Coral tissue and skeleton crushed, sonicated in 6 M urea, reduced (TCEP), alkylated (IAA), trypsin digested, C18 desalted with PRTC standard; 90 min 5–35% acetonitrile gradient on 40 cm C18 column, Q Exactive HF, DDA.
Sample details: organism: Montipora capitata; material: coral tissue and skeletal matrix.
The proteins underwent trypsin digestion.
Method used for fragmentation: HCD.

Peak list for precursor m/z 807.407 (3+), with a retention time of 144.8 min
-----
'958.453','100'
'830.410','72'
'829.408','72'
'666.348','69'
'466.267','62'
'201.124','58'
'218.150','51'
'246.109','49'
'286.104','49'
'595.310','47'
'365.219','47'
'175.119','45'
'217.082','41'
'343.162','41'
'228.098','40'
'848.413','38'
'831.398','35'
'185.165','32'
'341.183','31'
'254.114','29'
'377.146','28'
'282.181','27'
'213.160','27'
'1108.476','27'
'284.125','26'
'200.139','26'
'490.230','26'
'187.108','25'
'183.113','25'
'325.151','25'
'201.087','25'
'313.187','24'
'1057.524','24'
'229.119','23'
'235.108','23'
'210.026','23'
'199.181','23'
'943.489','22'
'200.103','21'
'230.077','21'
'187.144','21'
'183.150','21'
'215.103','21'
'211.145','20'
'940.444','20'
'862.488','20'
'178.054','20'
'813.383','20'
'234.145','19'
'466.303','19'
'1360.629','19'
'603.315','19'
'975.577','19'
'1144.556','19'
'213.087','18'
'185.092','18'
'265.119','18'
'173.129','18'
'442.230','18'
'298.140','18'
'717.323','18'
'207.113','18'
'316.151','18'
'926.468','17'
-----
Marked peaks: none
Call: no peptide assigned